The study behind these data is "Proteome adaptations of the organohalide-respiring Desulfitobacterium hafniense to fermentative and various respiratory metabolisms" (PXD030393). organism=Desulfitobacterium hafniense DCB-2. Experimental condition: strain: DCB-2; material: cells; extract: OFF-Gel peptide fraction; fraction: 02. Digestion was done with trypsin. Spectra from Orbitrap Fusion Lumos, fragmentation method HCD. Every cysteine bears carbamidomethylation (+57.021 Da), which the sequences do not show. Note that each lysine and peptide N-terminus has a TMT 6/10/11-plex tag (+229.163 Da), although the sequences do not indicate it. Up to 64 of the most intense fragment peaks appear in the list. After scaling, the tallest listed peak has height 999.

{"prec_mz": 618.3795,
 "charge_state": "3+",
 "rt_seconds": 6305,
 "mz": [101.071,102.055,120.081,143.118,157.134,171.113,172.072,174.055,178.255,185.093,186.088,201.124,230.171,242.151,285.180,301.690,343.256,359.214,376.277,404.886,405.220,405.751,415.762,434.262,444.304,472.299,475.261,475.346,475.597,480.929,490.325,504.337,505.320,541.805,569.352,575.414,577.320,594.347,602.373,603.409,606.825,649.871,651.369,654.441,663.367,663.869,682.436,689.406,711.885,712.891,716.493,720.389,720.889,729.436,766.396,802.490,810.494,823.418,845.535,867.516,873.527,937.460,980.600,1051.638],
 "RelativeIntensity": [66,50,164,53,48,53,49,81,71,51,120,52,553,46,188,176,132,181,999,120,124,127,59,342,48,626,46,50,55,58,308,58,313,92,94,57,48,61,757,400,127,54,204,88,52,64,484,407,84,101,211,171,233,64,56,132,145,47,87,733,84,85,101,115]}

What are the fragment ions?
* 376.28 = y1 +K
* 505.32 = y2 +E
* 602.37 = y3 +P
* 301.69 = y3^2
* 689.41 = y4 +S
* 802.49 = y5 +L
* 873.53 = y6 +A
* 359.21 = b1 +E
* 472.30 = b2 +L
* 569.35 = b3 +P
* 682.44 = b4 +I
* 810.49 = b5 +Q
* 867.52 = b6 +G
* 980.60 = b7 +L
* 1051.64 = b8 +A
* 444.30 = a2
* 654.44 = a4
* 143.12 = internal-GL-CO
* 171.11 = internal-GL
* 185.09 = internal-SP
* 186.09 = internal-QG
* 201.12 = internal-LS
* 242.15 = internal-IQ
* 101.07 = Imm-Q
* 102.06 = Imm-E
* 230.17 = cleaved tag

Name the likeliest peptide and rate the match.
- ELPIQGLALSPEK (prob. 99%)

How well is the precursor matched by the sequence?
With a calculated m/z of 618.3765, the error comes to +4.9 ppm.

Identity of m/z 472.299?
m/z 472.299 is assigned as b2, that is, the first 2 residues (EL), charge 1+.

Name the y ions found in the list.
y1, y2, y3, y4, y5 and y6.

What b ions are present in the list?
b1, b2, b3, b4, b5, b6, b7 and b8.